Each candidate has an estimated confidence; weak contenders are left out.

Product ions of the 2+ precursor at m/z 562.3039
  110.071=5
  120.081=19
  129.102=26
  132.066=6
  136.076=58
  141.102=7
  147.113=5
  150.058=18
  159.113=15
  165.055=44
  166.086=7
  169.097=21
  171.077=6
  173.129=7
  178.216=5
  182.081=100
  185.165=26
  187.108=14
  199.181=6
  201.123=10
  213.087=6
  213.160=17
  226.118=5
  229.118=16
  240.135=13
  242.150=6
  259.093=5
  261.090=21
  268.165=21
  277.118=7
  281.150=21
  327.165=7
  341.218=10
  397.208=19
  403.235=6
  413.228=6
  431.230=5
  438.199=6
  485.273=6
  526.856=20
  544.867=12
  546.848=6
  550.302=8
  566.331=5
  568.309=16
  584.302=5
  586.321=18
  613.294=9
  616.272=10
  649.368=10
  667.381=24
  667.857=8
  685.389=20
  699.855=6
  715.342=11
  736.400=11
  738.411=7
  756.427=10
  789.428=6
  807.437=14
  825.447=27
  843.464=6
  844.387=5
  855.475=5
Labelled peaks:
136.076  imm(Y)
159.113  int(SV-CO)
169.097  int(SV-H2O)
173.129  int(TV-CO)
182.081  y1
185.165  a2
187.108  int(SV)
201.123  int(TV)
213.160  b2
242.150  int(LQ)
281.150  y2
341.218  b3
485.273  b5
568.309  b6-H2O
586.321  b6
667.381  b7-H2O
685.389  b7
738.411  b8-H2O
756.427  b8
825.447  b9-H2O
843.464  b9
Leading candidate: VLQGSTVASVY, probability 80%; alternatively VLQGTSVASVY, probability 15%
The evidence is split between these peptides.

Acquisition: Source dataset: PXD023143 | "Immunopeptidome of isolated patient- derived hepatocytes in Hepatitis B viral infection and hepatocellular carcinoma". The sample material stems from Homo sapiens. The sample: extract: HLA-I bound peptides (immunoprecipitation). Note that the peptides were measured with no protease digestion. Spectra were recorded on Orbitrap Fusion Lumos using HCD fragmentation.